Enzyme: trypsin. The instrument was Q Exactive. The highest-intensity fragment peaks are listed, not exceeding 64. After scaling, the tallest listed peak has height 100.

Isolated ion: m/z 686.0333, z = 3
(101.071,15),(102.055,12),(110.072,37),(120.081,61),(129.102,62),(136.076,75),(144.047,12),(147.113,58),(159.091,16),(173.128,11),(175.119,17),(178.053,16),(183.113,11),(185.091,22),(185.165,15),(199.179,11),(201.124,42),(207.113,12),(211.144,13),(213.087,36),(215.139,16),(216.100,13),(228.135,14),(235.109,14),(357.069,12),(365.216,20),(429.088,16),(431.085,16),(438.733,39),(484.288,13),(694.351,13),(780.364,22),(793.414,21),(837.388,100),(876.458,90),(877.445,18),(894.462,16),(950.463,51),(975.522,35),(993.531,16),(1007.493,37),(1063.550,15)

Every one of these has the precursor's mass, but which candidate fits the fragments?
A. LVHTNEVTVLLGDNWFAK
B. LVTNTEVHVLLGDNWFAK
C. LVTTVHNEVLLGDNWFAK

LVHTNEVTVLLGDNWFAK, option A.

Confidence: near certain, 99%
Labelled peaks:
y(7): 837.388
b(8)-H2O: 876.458
y(1)-H2O: 129.102
Imm-F: 120.081
y(1): 147.113
y(8): 950.463
y(2)-NH3: 201.124
b(8)-H2O²⁺: 438.733
Imm-H: 110.072
b(9)-H2O: 975.522
y(6): 780.364
b(7): 793.414
y(3): 365.216
b(8)-NH3: 877.445
b(8): 894.462
Imm-W: 159.091
b(9): 993.531
y(9): 1063.550
a(2): 185.165
b(6): 694.351
Imm-E: 102.055
y(3)²⁺: 183.113